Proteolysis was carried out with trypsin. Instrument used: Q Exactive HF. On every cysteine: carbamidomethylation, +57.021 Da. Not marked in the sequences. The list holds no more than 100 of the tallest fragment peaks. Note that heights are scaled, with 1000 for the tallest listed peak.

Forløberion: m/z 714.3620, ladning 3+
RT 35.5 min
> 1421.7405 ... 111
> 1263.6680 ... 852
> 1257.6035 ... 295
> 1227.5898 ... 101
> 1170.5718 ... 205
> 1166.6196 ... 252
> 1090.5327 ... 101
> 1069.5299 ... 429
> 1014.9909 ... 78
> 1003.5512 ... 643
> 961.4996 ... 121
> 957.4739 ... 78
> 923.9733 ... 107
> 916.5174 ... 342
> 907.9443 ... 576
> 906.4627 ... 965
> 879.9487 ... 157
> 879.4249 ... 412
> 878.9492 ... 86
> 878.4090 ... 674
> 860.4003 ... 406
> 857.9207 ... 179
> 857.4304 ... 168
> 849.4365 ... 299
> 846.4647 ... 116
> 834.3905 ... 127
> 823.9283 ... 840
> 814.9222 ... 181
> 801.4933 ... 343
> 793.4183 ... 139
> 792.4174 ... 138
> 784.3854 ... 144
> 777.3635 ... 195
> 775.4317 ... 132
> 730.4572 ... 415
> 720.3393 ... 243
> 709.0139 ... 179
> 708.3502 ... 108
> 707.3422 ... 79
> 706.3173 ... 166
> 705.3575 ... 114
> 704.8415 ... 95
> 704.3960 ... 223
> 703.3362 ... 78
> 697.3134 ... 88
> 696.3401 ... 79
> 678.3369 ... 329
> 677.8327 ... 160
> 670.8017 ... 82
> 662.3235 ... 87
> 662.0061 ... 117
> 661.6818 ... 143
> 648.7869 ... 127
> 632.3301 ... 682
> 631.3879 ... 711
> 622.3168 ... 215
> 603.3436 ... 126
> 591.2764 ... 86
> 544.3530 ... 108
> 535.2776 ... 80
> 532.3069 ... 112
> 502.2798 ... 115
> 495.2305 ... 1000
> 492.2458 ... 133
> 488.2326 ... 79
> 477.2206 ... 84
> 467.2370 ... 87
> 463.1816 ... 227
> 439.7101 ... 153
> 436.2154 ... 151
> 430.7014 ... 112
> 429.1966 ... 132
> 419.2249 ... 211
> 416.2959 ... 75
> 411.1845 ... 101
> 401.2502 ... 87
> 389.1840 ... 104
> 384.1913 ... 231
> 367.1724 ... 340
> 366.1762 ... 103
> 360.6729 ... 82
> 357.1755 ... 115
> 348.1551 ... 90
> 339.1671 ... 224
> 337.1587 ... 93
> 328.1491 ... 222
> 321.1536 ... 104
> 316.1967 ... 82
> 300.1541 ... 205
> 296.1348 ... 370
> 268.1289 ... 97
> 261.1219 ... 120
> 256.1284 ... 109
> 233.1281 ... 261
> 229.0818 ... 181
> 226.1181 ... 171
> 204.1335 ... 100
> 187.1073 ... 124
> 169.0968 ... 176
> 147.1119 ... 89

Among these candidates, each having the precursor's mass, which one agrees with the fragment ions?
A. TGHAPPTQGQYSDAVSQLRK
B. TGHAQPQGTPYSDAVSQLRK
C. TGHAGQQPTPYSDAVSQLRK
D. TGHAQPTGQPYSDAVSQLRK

B, sequence TGHAQPQGTPYSDAVSQLRK. Counting the matched b and y ions gives 18 for A, 28 for B, 23 for C and 23 for D.

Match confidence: 0.99
Matched peaks:
147.1119 → y1
169.0968 → int(VS-H2O)
187.1073 → int(VS)
226.1181 → int(QP)
233.1281 → int(PY-CO)
256.1284 → int(GTP)
261.1219 → int(PY)
296.1348 → b3
316.1967 → y5++
337.1587 → int(HAQ)
348.1551 → int(PYS)
360.6729 → b7++
367.1724 → b4
389.1840 → b8++
401.2502 → y7++
416.2959 → y3
430.7014 → b9-H2O++
439.7101 → b9++
463.1816 → int(PYSD)
467.2370 → a5
477.2206 → b5-H2O
488.2326 → b10++
495.2305 → b5
502.2798 → y9++
544.3530 → y4
631.3879 → y5
632.3301 → y11++
670.8017 → b13++
697.3134 → b14-H2O++
706.3173 → b14++
708.3502 → parent-H2O+++
720.3393 → b7
730.4572 → y6
777.3635 → b8
801.4933 → y7
814.9222 → y15-H2O++
823.9283 → y15++
860.4003 → b9-H2O
878.4090 → b9
878.9492 → y16-H2O++
916.5174 → y8
1003.5512 → y9
1166.6196 → y10
1263.6680 → y11
1421.7405 → y13